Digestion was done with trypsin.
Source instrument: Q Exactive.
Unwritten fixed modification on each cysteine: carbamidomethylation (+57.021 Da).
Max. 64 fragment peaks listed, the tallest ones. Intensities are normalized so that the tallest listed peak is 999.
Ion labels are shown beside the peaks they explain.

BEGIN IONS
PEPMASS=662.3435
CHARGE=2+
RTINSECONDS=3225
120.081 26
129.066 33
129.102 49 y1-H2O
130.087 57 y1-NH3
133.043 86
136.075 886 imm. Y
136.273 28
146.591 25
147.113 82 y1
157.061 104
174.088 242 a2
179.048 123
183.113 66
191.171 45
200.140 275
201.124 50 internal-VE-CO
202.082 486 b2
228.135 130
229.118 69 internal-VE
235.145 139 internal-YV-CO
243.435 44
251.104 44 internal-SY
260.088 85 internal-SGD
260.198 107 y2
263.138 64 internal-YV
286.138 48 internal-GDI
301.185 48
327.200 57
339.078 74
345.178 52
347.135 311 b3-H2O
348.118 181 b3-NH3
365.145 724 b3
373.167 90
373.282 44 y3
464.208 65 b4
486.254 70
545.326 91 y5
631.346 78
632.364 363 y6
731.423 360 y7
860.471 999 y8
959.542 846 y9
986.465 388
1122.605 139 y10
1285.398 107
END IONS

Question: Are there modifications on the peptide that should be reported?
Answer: Modifications to report: none.

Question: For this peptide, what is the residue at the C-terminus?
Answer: Residue: lysine (K).

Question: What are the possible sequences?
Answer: NSYVEVSGDILK [near certain, 99%]

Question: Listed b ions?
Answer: b2, b3 and b4.

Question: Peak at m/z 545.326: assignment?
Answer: That peak, m/z 545.326, is y5: the last 5 residues (GDILK), charge 1+.

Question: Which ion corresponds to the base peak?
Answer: The peak at m/z 860.471 is y8: the last 8 residues (EVSGDILK), charge 1+.

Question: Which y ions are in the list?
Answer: y1, y2, y3, y5, y6, y7, y8, y9 and y10.